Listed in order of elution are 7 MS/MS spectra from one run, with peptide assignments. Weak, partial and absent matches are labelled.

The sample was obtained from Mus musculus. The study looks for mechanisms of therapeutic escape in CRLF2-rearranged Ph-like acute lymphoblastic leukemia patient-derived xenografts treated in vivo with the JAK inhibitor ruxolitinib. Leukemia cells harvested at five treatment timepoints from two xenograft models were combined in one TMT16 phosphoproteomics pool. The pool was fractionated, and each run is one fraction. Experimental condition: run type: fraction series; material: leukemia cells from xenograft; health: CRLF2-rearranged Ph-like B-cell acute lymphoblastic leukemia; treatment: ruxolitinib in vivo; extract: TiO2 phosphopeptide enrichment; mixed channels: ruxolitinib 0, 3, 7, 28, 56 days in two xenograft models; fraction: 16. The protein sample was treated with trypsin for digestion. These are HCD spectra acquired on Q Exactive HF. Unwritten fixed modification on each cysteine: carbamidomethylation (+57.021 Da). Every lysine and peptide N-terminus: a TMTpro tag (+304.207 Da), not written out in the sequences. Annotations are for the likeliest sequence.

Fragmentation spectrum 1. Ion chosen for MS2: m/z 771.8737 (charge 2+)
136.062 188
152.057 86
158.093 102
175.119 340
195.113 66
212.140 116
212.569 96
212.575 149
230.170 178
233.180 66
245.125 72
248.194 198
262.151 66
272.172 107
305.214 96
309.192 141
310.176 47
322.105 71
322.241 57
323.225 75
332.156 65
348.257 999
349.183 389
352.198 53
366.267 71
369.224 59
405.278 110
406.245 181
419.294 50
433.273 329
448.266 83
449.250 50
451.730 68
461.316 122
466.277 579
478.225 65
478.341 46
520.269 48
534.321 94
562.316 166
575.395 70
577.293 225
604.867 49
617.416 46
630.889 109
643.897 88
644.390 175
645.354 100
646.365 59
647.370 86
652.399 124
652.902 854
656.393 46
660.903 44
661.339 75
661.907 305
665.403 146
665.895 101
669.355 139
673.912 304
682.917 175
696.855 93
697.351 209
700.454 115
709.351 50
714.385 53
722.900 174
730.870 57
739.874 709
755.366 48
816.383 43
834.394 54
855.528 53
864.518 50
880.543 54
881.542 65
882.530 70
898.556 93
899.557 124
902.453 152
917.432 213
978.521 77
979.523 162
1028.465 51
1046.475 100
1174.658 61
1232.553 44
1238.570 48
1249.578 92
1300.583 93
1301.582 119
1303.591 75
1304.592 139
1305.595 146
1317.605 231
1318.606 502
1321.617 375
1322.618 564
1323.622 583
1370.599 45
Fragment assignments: 739.874 p-CH4SO++, 349.183 y3, 175.119 y1, 433.273 b1, 577.293 y5, 917.432 y8-CH4SO, 562.316 b2, 902.453 b5-CH4SO, 405.278 a1, 158.093 y1-NH3, 645.354 b3-CH4SO, 1046.475 y9-CH4SO, 305.214 cleaved tag, 534.321 a2, 245.125 y2-NH3, 262.151 y2, 332.156 y3-NH3, 478.225 y4, 834.394 y7, 709.351 b3, 816.383 y7-H2O
Possible peptides:
- QEM(ox)QEVQ(deam)SSR | strong
Mods: oxidation on M3 and deamidation on Q7; Molecular formula: C55[13C]7H104N16[15N]2O25S; Monoisotopic mass: 1541.7316 Da; Error: +0.8 ppm; Share of listed intensity explained: 23%; Order not fixed by the main ion series: Q4-E5

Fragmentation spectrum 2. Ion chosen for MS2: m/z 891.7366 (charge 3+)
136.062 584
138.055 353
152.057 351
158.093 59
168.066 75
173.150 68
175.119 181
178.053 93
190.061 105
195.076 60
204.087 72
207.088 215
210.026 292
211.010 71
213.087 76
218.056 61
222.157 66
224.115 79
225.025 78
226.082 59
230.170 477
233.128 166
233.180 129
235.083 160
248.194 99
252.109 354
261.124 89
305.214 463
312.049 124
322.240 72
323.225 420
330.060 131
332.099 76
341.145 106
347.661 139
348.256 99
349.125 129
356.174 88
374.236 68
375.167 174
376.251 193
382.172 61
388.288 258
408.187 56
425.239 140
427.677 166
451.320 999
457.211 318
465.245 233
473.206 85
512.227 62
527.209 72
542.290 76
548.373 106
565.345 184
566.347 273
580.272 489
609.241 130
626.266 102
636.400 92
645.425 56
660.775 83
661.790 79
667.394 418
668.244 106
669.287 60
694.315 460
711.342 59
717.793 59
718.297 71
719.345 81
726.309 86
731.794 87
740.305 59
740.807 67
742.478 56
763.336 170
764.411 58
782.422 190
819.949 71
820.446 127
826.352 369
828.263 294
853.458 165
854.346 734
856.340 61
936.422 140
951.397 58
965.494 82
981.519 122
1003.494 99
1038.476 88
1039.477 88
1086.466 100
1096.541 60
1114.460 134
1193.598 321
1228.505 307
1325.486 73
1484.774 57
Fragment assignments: 451.320 y1, 854.346 b4, 580.272 b2, 305.214 cleaved tag, 694.315 b3, 667.394 y3, 826.352 a4, 1193.598 y8, 1228.505 b7, 566.347 y2, 465.245 b1, 782.422 y4, 375.167 int. PYN, 853.458 y5, 1114.460 b6, 981.519 y6, 341.145 int. PDQ, 626.266 int. PYNHN, 1086.466 a6, 731.794 b9-NH3++, 527.209 int. PDQAD, 740.807 b9++ 13C, 512.227 int. PYNH, 1096.541 y7, 740.305 b9++, 764.411 y4-H2O, 951.397 b5
Possible peptides:
- CDNCPYNHNPDQADTDK at M+1 | strong
Mods: only the fixed ones; Molecular formula: C97[13C]14H168N28[15N]4O40S2; Monoisotopic mass: 2671.1888 Da; Share of listed intensity explained: 40%; Order not fixed by the main ion series: H8-N9

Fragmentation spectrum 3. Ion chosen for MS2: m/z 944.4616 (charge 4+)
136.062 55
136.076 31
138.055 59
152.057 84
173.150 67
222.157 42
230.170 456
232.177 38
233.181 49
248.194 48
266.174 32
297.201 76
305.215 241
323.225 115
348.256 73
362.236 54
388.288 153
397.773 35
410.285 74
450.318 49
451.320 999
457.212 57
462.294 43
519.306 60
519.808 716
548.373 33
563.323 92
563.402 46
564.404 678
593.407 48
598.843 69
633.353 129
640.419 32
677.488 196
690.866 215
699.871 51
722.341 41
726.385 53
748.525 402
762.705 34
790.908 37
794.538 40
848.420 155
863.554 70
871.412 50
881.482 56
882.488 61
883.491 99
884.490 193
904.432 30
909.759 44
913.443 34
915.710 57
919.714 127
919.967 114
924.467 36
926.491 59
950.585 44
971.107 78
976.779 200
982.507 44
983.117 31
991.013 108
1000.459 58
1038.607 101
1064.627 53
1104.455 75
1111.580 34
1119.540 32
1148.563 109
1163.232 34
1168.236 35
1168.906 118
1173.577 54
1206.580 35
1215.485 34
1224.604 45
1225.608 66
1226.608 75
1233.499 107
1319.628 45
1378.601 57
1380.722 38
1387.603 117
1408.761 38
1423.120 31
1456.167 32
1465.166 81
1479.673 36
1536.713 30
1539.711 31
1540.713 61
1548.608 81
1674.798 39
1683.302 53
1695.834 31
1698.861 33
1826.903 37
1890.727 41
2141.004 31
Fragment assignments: 451.320 y1, 519.808 b4++, 564.404 y2, 748.525 y4, 305.215 cleaved tag, 690.866 b8-H3PO4++, 677.488 y3, 848.420 b11-H3PO4++, 633.353 b7-H3PO4++, 919.714 p-H3PO4++++, 919.967 p-H3PO4++++ 13C, 1148.563 y18++, 991.013 y15++, 1038.607 b4, 563.323 b5++, 863.554 y5, 598.843 b6++, 926.491 y14++, 362.236 b1, 726.385 b9-H3PO4++, 1064.627 y7, 1319.628 y22-H3PO4++, 982.507 y15-NH3++, 950.585 y6, 462.294 b3++, 794.538 b2, 1380.722 b8-H3PO4, 1408.761 y10, 790.908 b10-H3PO4++, 397.773 b2++, 1695.834 b11-H3PO4
Possible peptides:
- GKEDSAS(ph)DAEDESRAESQENSDALLK at M+1 | very strong
Mods: phosphorylation on S7; Molecular formula: C133[13C]21H253N36[15N]6O64P; Monoisotopic mass: 3772.8098 Da; Share of listed intensity explained: 54%; Order not fixed by the main ion series: S7-D8, A9-D11, S13-E16, S17-E19

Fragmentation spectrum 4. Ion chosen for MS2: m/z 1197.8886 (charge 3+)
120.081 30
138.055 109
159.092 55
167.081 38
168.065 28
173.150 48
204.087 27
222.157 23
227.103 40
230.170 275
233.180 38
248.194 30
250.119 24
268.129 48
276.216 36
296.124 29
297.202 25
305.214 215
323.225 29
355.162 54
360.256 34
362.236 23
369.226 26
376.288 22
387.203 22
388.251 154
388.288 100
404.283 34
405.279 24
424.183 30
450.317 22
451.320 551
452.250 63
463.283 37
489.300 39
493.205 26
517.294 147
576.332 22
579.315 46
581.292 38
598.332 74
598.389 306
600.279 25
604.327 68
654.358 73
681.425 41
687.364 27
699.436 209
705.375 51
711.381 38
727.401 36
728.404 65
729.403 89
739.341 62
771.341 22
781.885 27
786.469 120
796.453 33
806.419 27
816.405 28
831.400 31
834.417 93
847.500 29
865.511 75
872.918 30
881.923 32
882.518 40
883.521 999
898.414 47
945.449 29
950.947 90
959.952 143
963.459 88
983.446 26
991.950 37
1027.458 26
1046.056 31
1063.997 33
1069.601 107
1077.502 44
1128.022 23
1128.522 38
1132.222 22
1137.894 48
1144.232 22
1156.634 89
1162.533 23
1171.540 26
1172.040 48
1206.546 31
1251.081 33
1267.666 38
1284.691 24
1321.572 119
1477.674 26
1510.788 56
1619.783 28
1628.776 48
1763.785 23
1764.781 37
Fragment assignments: 883.521 y5, 451.320 y1, 598.389 y2, 305.214 cleaved tag, 699.436 y3, 517.294 b2-CH4SO, 959.952 y14-H2O++, 786.469 y4, 1321.572 b9-CH4SO, 1069.601 y6, 834.417 b5-CH4SO, 1156.634 y7, 963.459 b6-CH4SO, 865.511 y5-H2O, 604.327 b3-CH4SO, 452.250 b1, 1510.788 y10, 159.092 imm W, 355.162 int. PEQ, 705.375 b4-CH4SO, 898.414 b5, 1077.502 b7-CH4SO, 681.425 y3-H2O, 227.103 int. PE, 581.292 b2, 1267.666 y8-NH3, 991.950 b15-H3PO4++, 1206.546 b8-CH4SO, 120.081 imm F, 1027.458 b6, 1477.674 b10-CH4SO, 1284.691 y8, 771.341 b10++
Possible peptides:
- M(ox)ESTEENEDRLATSS(ph)PEQSWPSTFK at M+1 | moderate
- M(ox)ESTEENEDRLATS(ph)SPEQSWPSTFK at M+1 | very weak
- M(ox)ESTEENEDRLAT(ph)SSPEQSWPSTFK at M+1 | very weak
The peaks do not settle the modification site.

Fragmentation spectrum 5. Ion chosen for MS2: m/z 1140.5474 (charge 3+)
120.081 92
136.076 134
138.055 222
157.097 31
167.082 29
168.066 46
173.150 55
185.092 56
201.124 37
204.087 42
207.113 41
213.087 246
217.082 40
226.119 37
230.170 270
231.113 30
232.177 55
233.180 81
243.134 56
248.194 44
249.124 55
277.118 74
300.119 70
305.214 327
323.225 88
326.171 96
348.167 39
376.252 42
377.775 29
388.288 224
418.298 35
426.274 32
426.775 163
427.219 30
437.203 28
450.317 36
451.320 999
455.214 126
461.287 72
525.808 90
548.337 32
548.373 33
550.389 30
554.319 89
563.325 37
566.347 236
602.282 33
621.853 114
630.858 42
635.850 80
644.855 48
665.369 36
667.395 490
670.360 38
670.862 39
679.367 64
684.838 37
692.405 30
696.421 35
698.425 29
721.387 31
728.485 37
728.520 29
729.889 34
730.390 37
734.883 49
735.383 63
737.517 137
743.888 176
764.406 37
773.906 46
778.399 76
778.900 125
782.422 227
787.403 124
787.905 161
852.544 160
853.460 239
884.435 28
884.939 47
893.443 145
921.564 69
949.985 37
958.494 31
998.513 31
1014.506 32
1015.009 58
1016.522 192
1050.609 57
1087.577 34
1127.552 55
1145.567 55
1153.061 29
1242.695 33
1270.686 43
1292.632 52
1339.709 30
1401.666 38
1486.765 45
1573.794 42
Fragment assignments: 451.320 y1, 667.395 y3, 305.214 cleaved tag, 213.087 int. PD, 853.460 y5, 566.347 y2, 782.422 y4, 1016.522 y6, 743.888 b8-H3PO4++, 426.775 b2++, 787.905 b9-H3PO4++ 13C, 852.544 b2, 893.443 b11-H3PO4++, 737.517 b1, 136.076 imm Y, 455.214 int. PDLE, 787.403 b9-H3PO4++, 326.171 int. PDL, 120.081 imm F, 525.808 b4-H3PO4++, 554.319 b5-H3PO4++, 635.850 b6-H3PO4++, 277.118 int. EF, 461.287 b3-H3PO4++, 300.119 int. SPD, 921.564 b3-H3PO4, 679.367 b7-H3PO4++, 1015.009 b13-H3PO4++ 13C, 1050.609 b4-H3PO4, 243.134 int. LE, 185.092 int. SP, 249.124 int. EF-CO, 1127.552 y7-H2O, 1145.567 y7, 1292.632 y8, 1486.765 b8-H3PO4, 1270.686 b6-H3PO4, 1573.794 b9-H3PO4, 217.082 int. SE, 764.406 y4-H2O, 684.838 b6++, 949.985 b12-H3PO4++, 602.282 int. PDLEF, 548.337 y2-H2O, 1014.506 b13-H3PO4++, 157.097 int. SP-CO, 998.513 y6-H2O, 167.082 int. SP-H2O
Possible peptides:
- KDS(ph)EGYSESPDLEFEYADTDK at M+2 | very strong
Mods: phosphorylation on S3; Molecular formula: C128[13C]21H225N26[15N]6O56P; Monoisotopic mass: 3416.6006 Da; Share of listed intensity explained: 68%; Order not fixed by the main ion series: S3-Y6, S7-E13

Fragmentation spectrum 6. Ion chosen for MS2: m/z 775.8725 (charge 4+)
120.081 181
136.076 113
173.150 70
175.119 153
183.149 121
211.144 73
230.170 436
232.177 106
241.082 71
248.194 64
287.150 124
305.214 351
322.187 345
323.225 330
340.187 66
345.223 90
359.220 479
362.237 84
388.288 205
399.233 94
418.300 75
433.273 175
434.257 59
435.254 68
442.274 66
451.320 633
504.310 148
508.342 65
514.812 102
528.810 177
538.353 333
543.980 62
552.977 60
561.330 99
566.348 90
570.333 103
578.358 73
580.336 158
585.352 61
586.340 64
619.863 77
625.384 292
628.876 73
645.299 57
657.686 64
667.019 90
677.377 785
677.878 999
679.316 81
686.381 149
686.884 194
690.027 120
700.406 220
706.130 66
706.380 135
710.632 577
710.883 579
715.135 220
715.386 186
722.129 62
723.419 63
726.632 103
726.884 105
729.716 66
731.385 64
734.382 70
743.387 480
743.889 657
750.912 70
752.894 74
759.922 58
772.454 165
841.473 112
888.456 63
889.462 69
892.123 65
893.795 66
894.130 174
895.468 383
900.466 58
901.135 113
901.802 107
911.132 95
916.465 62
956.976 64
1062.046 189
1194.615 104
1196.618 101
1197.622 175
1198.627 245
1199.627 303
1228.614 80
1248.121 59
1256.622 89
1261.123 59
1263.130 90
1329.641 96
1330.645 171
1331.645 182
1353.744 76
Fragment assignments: 677.878 b11-H3PO4++ 13C, 677.377 b11-H3PO4++, 451.320 y1, 359.220 b5++, 305.214 cleaved tag, 538.353 y2, 625.384 y3, 700.406 b5-NH3, 120.081 imm F, 528.810 b8++, 433.273 b2, 772.454 y4, 504.310 b3, 841.473 y5-H3PO4, 561.330 b4, 399.233 b6-NH3++, 362.237 b1, 619.863 b10-H3PO4++, 1353.744 b11-H3PO4, 750.912 b12-H3PO4++, 340.187 int. PLE, 585.352 b9++
Possible peptides:
- GAAGRPLELS(ph)DFRM(ox)EES(ph)FSSK at M+2 | very strong
Mods: phosphorylation on S10, oxidation on M14 and phosphorylation on S17; Molecular formula: C115[13C]14H208N30[15N]4O47P2S; Monoisotopic mass: 3097.4478 Da; Share of listed intensity explained: 34%; Order not fixed by the main ion series: P6-E8, S10-S17

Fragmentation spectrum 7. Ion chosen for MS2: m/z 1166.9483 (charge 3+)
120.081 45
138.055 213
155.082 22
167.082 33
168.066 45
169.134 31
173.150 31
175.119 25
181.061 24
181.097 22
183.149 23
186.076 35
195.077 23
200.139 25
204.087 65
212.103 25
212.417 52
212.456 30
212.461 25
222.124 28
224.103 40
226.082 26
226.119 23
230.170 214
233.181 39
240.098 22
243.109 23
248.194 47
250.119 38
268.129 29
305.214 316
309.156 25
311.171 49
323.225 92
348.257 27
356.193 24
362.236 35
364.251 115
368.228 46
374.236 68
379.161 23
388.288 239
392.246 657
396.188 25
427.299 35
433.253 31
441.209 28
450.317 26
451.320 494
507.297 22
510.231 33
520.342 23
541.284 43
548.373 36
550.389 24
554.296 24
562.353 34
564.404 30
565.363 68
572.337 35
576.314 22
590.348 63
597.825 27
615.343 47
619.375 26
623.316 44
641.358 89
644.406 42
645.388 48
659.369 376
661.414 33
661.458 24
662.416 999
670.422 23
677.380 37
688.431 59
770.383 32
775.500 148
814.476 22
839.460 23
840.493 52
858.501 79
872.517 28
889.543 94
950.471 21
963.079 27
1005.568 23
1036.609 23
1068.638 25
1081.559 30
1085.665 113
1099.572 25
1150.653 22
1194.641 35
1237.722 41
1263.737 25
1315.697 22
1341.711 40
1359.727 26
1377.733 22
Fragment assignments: 662.416 y3, 392.246 b1, 451.320 y1, 659.369 b4-H2O, 305.214 cleaved tag, 775.500 y4, 364.251 a1, 1085.665 y7, 889.543 y5, 565.363 y2, 590.348 b3, 688.431 int. PASK, 311.171 int. PVN, 645.388 y3-NH3, 120.081 imm F, 644.406 y3-H2O, 677.380 b4, 572.337 b3-H2O, 562.353 a3, 872.517 y5-NH3, 1359.727 b10-H3PO4, 212.103 int. PN, 1099.572 b8-H3PO4, 1068.638 y7-NH3, 356.193 int. QNL, 520.342 int. SK, 243.109 int. QN
Possible peptides:
- SPTSPT(ph)QNLFPASKTS(ph)PVNLPNK at M+1 | very weak
- SPTS(ph)PTQNLFPASKTS(ph)PVNLPNK at M+1 | very weak
- SPTSPTQNLFPAS(ph)KTS(ph)PVNLPNK at M+1 | very weak
- SPTSPTQNLFPASKT(ph)S(ph)PVNLPNK at M+1 | very weak
The peaks do not settle the modification site.